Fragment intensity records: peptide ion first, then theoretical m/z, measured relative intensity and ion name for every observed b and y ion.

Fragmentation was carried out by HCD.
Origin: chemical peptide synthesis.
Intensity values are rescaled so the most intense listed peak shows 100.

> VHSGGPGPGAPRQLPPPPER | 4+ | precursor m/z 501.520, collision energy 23
    175.119,"2" y1+
    237.135,"5" b2+
    249.637,"2" y4++
    296.646,"5" b7++
    298.164,"6" y5++
    346.690,"30" y6++
    373.683,"4" b9++
    400.207,"8" b13+++
    401.214,"10" y3+
    409.201,"5" b10++
    437.902,"12" b14+++
    470.253,"5" b15+++
    471.265,"17" y13+++
    498.267,"35" y4+
    592.284,"17" b7+
    593.838,"12" y10++
    595.320,"37" y5+
    599.807,"37" b13++
    629.357,"3" y11++
    656.349,"100" b14++
    657.867,"16" y12++
    692.373,"14" y6+
    704.876,"2" b15++
    706.394,"12" y13++
    734.905,"6" y14++
    746.358,"3" b9+

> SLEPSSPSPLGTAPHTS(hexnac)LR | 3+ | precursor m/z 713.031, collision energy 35
    175.119,"12" y1+
    201.123,"100" b2+
    288.203,"3" y2+
    330.166,"15" b3+
    457.241,"7" y6++
    571.794,"3" y9++
    578.314,"6" y3+
    628.336,"3" y10++
    676.862,"31" y11++
    679.362,"12" y4+
    720.378,"6" y12++
    768.904,"15" y13++
    812.420,"6" y14++
    816.421,"9" y5+
    904.463,"3" y16++
    913.474,"65" y6+
    984.511,"20" y7+
    1085.559,"12" y8+
    1142.580,"33" y9+
    1255.664,"7" y10+
    1352.717,"25" y11+
    1439.749,"4" y12+
    1536.802,"7" y13+

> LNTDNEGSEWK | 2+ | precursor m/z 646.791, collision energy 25
    147.113,"9" y1+
    228.134,"49" b2+
    329.182,"9" b3+
    333.192,"17" y2+
    444.209,"7" b4+
    462.235,"4" y3+
    533.228,"10" y9++
    549.267,"6" y4+
    558.252,"2" b5+
    590.249,"15" y10++
    606.288,"28" y5+
    687.294,"3" b6+
    735.331,"12" y6+
    849.374,"25" y7+
    960.391,"2" b9+
    964.401,"30" y8+
    1065.448,"100" y9+
    1146.470,"2" b10+
    1179.491,"21" y10+

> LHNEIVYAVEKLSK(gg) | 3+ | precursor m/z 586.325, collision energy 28
    251.150,"24" b2+
    261.156,"19" y1+
    304.164,"3" b5++
    348.188,"15" y2+
    353.698,"7" b6++
    359.708,"4" y5++
    365.193,"4" b3+
    409.243,"12" y6++
    435.229,"15" b7++
    444.761,"5" y7++
    461.272,"10" y3+
    470.748,"18" b8++
    494.236,"22" b4+
    520.282,"3" b9++
    526.293,"11" y8++
    589.367,"15" y4+
    607.320,"56" b5+
    648.851,"3" b11++
    696.890,"9" y11++
    705.393,"11" b12++
    706.388,"100" b6+
    718.409,"64" y5+
    748.909,"15" b13++
    753.912,"2" y12++
    817.478,"57" y6+
    869.452,"34" b7+
    888.515,"45" y7+
    940.489,"38" b8+
    1039.557,"8" b9+
    1051.578,"22" y8+
    1150.647,"4" y9+
    1168.600,"4" b10+
    1392.773,"2" y11+

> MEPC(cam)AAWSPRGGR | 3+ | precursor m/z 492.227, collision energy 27
    261.090,"11" b2+
    315.178,"1" y6++
    408.217,"2" y7++
    443.736,"5" y8++
    479.254,"14" y9++
    559.270,"18" y10++
    607.796,"100" y11++
    672.317,"4" y12++

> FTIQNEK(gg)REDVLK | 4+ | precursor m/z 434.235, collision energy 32
    147.113,"71" y1+
    249.123,"33" b2+
    260.197,"35" y2+
    359.265,"21" y3+
    380.222,"6" y6++
    474.292,"5" y4+
    495.939,"5" y11+++
    501.291,"24" y7++
    565.812,"22" y8++
    566.299,"11" b8++
    622.833,"56" y9++
    686.863,"100" y10++
    743.405,"11" y11++

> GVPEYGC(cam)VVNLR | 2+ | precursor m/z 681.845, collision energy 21
    546.256,"1" b5+
    603.800,"100" y10++
    817.435,"3" y7+
    980.498,"3" y8+
    1206.594,"2" y10+

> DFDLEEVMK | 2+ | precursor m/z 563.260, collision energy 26
    147.113,"5" y1+
    263.103,"30" b2+
    278.153,"8" y2+
    377.222,"3" y3+
    378.130,"27" b3+
    491.214,"2" b4+
    505.747,"3" y8++
    506.264,"10" y4+
    635.307,"23" y5+
    748.391,"29" y6+
    863.418,"100" y7+

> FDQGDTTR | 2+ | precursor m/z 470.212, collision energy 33
    175.119,"32" y1+
    263.103,"28" b2+
    276.167,"18" y2+
    377.214,"66" y3+
    492.241,"19" y4+
    549.263,"100" y5+
    677.321,"95" y6+
    792.348,"77" y7+

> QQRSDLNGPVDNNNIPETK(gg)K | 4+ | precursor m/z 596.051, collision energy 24
    358.701,"24" y5++
    421.709,"1" b7++
    450.220,"3" b8++
    490.298,"3" y3+
    498.746,"1" b9++
    548.281,"6" b10++
    605.794,"3" b11++
    615.284,"2" b5+
    619.341,"2" y4+
    662.816,"5" b12++
    716.394,"100" y5+
    719.837,"15" b13++
    728.369,"4" b6+
    741.881,"2" y12++
    770.392,"3" y13++
    776.859,"35" b14++
    829.478,"2" y6+
    833.401,"3" b15++
    842.411,"4" b7+
    899.433,"3" b8+
    1095.554,"1" b10+

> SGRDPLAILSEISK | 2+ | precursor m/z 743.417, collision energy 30
    147.113,"25" y1+
    234.145,"75" y2+
    347.229,"25" y3+
    405.727,"12" b8++
    416.189,"25" b4+
    563.304,"25" y5+
    676.388,"25" y6+
    697.363,"25" b7+
    810.447,"50" b8+
    923.531,"25" b9+
    1010.563,"12" b10+
    1070.646,"25" y10+
    1139.605,"100" b11+
    1252.690,"38" b12+
    1339.722,"12" b13+

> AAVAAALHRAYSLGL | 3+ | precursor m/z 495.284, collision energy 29
    132.102,"78" y1+
    143.081,"100" b2+
    189.123,"95" y2+
    242.150,"59" b3+
    302.207,"11" y3+
    313.187,"31" b4+
    384.224,"12" b5+
    389.239,"8" y4+
    431.256,"11" b9++
    455.261,"8" b6+
    458.754,"9" y8++
    466.775,"19" b10++
    515.296,"10" y9++
    548.307,"21" b11++
    550.814,"14" y10++
    552.303,"3" y5+
    586.333,"36" y11++
    591.823,"49" b12++
    621.851,"95" y12++
    623.340,"1" y6+
    648.365,"11" b13++
    671.385,"98" y13++
    676.875,"39" b14++
    705.404,"2" b8+
    706.904,"26" y14++
    779.441,"13" y7+
    861.505,"2" b9+
    916.500,"31" y8+
    932.542,"1" b10+
    1029.584,"11" y9+
    1100.621,"8" y10+
    1171.658,"6" y11+
    1182.638,"1" b12+
    1242.695,"3" y12+

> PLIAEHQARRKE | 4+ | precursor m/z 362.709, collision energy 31
    148.060,"1" y1+
    211.144,"8" b2+
    276.155,"2" y2+
    308.842,"6" y7+++
    324.228,"3" b3+
    330.201,"2" y5++
    375.535,"4" y9+++
    394.230,"11" y6++
    395.265,"2" b4+
    413.230,"2" y10+++
    432.257,"1" y3+
    462.760,"26" y7++
    527.281,"17" y8++
    562.800,"100" y9++
    619.342,"25" y10++